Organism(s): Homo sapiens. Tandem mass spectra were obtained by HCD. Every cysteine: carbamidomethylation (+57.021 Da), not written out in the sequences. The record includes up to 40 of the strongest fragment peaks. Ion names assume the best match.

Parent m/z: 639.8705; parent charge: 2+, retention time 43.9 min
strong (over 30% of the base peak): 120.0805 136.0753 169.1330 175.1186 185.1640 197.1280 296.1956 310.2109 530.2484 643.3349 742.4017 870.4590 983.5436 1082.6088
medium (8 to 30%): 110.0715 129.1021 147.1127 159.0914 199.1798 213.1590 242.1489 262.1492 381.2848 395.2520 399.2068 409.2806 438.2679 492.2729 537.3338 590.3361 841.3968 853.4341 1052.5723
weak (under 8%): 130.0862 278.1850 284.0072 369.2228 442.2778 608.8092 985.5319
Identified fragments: 175.1186 = y1 +R | 262.1492 = y2 +S | 399.2068 = y3 +H | 530.2484 = y4 +M | 643.3349 = y5 +I | 742.4017 = y6 +V | 870.4590 = y7 +Q | 983.5436 = y8 +L | 492.2729 = y8^2+ | 1082.6088 = y9 +V | 590.3361 = y10^2+ +P | 197.1280 = b2 +VP | 296.1956 = b3 +V | 409.2806 = b4 +L | 537.3338 = b5 +Q | 853.4341 = y7-NH3 | 278.1850 = b3-H2O | 169.1330 = a2 | 381.2848 = a4 | 185.1640 = internal-VL-CO | 213.1590 = internal-VL | 242.1489 = internal-LQ | 310.2109 = internal-PVL | 438.2679 = internal-PVLQ | 110.0715 = immonium H
Possible peptides:
1. VPVLQVIMHSR [0.99]
Monoisotopic mass: 1277.7278 Da
Mass error: -1.1 ppm
Bond coverage: 10 of 10
Organism: Homo sapiens
Precursor neutral mass: 1277.726 Da